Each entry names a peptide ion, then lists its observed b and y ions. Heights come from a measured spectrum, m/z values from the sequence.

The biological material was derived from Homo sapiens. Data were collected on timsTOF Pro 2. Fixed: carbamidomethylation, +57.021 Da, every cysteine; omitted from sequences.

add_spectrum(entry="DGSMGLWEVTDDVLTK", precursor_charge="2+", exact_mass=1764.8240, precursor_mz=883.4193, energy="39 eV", peaks=[
    (248.16, 40, "y2"),
    (260.09, 51, "b3"),
    (361.24, 61, "y3"),
    (391.13, 87, "b4"),
    (448.15, 87, "b5"),
    (561.23, 100, "b6"),
    (575.34, 46, "y5"),
    (690.37, 55, "y6"),
    (747.31, 34, "b7"),
    (791.41, 9, "y7"),
    (876.36, 74, "b8"),
    (890.48, 26, "y8"),
    (975.42, 58, "b9"),
    (1019.53, 65, "y9"),
    (1205.60, 66, "y10"),
    (1318.69, 49, "y11"),
    (1375.71, 10, "y12")
])

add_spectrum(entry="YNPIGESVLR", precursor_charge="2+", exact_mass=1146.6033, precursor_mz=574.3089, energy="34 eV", peaks=[
    (278.11, 34, "b2"),
    (387.27, 25, "y3"),
    (474.30, 25, "y4"),
    (545.27, 13, "b5"),
    (603.35, 9, "y5"),
    (660.37, 25, "y6"),
    (773.45, 11, "y7"),
    (870.50, 100, "y8"),
    (984.55, 21, "y9")
])

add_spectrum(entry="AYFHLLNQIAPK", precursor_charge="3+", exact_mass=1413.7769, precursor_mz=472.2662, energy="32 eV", peaks=[
    (244.17, 54, "y2"),
    (315.20, 53, "y3"),
    (494.26, 13, "b8++"),
    (519.24, 100, "b4"),
    (556.35, 26, "y5"),
    (632.32, 57, "b5"),
    (670.39, 66, "y6"),
    (745.40, 30, "b6"),
    (783.47, 31, "y7"),
    (859.45, 13, "b7"),
    (896.56, 34, "y8"),
    (987.50, 39, "b8")
])

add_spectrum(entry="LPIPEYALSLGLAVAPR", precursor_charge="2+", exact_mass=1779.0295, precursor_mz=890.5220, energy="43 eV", peaks=[
    (211.14, 100, "b2"),
    (272.17, 77, "y2"),
    (324.23, 54, "b3"),
    (442.28, 42, "y4"),
    (513.31, 74, "y5"),
    (550.32, 81, "b5"),
    (626.40, 62, "y6"),
    (683.42, 57, "y7"),
    (713.39, 71, "b6"),
    (796.50, 43, "y8"),
    (883.54, 44, "y9"),
    (996.62, 43, "y10"),
    (1067.66, 11, "y11"),
    (1230.72, 50, "y12"),
    (1359.76, 26, "y13"),
    (1456.82, 18, "y14")
])

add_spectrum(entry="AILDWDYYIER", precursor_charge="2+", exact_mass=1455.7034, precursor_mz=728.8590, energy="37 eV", peaks=[
    (413.24, 45, "b4"),
    (417.25, 58, "y3"),
    (580.31, 7, "y4"),
    (599.32, 19, "b5"),
    (743.37, 53, "y5"),
    (858.40, 93, "y6"),
    (1044.48, 45, "y7"),
    (1159.51, 100, "y8"),
    (1272.59, 40, "y9")
])

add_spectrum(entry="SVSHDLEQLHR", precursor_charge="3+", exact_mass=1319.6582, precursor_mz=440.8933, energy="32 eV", peaks=[
    (312.18, 93, "y2"),
    (425.26, 47, "y3"),
    (524.27, 43, "y8++"),
    (526.23, 23, "b5"),
    (553.32, 26, "y4"),
    (639.31, 54, "b6"),
    (682.36, 55, "y5"),
    (795.45, 100, "y6"),
    (910.47, 11, "y7")
])

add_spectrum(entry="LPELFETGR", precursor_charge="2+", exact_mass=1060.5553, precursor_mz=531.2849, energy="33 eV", peaks=[
    (340.19, 54, "b3"),
    (462.23, 60, "y4"),
    (600.34, 35, "b5"),
    (609.30, 77, "y5"),
    (722.38, 100, "y6"),
    (851.43, 39, "y7"),
    (948.48, 36, "y8")
])

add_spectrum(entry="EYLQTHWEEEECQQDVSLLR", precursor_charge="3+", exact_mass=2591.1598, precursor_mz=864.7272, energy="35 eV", peaks=[
    (293.11, 38, "b2"),
    (401.29, 29, "y3"),
    (488.32, 100, "y4"),
    (534.26, 14, "b4"),
    (559.78, 36, "y9++"),
    (587.39, 44, "y5"),
    (608.77, 73, "b9++"),
    (624.31, 49, "y10++"),
    (635.30, 35, "b5"),
    (673.29, 46, "b10++"),
    (702.41, 46, "y6"),
    (737.81, 51, "b11++"),
    (772.36, 5, "b6"),
    (817.83, 56, "b12++"),
    (830.47, 6, "y7"),
    (945.88, 23, "b14++"),
    (958.44, 38, "b7"),
    (958.53, 23, "y8"),
    (979.44, 30, "y15++"),
    (1003.40, 27, "b15++"),
    (1029.96, 33, "y16++"),
    (1052.93, 33, "b16++"),
    (1087.48, 12, "b8"),
    (1093.99, 16, "y17++"),
    (1096.45, 55, "b17++"),
    (1118.56, 14, "y9"),
    (1150.53, 37, "y18++"),
    (1152.99, 33, "b18++"),
    (1216.53, 23, "b9"),
    (1247.60, 19, "y10"),
    (1345.57, 20, "b10"),
    (1474.61, 6, "b11")
])

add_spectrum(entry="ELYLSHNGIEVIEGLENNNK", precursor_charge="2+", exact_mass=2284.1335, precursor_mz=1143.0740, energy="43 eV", peaks=[
    (489.24, 69, "y4"),
    (788.39, 14, "y7"),
    (857.42, 84, "b7"),
    (914.44, 62, "b8"),
    (917.43, 38, "y8"),
    (1129.58, 100, "y10"),
    (1428.73, 28, "y13")
])

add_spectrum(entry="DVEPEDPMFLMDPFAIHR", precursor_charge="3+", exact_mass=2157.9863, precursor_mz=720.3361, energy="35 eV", peaks=[
    (215.10, 100, "b2"),
    (425.26, 15, "y3"),
    (428.23, 28, "y7++"),
    (496.30, 52, "y4"),
    (685.27, 31, "b6"),
    (737.87, 42, "y12++"),
    (740.42, 24, "y6"),
    (855.45, 51, "y7"),
    (908.43, 50, "y15++"),
    (986.49, 31, "y8"),
    (1099.57, 26, "y9"),
    (1173.51, 39, "b10"),
    (1246.64, 32, "y10"),
    (1474.73, 31, "y12")
])